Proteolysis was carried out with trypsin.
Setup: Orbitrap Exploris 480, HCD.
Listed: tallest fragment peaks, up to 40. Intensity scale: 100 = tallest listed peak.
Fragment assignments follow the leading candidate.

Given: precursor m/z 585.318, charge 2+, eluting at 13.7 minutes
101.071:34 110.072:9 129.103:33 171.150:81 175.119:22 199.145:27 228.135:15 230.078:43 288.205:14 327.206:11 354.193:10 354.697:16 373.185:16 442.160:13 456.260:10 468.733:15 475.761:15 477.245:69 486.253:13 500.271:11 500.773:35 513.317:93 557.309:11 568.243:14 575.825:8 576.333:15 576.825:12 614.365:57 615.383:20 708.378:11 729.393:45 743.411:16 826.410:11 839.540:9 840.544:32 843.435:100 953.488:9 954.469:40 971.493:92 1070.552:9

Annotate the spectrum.
| m/z | ion |
|---|---|
| 101.071 | immonium Q |
| 171.150 | a2 |
| 175.119 | y1 |
| 199.145 | b2 |
| 228.135 | internal-VQ |
| 230.078 | internal-ND |
| 288.205 | y2 |
| 327.206 | b3 |
| 477.245 | y8-H2O 2+ |
| 486.253 | y8 2+ |
| 513.317 | y4 |
| 614.365 | y5 |
| 729.393 | y6 |
| 826.410 | y7-NH3 |
| 843.435 | y7 |
| 953.488 | y8-H2O |
| 954.469 | y8-NH3 |
| 971.493 | y8 |

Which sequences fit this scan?
#1 VVQNDTPQIR (confidence 99%)

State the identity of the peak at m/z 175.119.
Peak m/z 175.119 -> y1: the last residue (R), charge 1+.

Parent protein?
Large ribosomal subunit protein uL30 (rpmD, A0A1M6G9H4, Desulfofundulus thermosubterraneus), residues 35 to 44.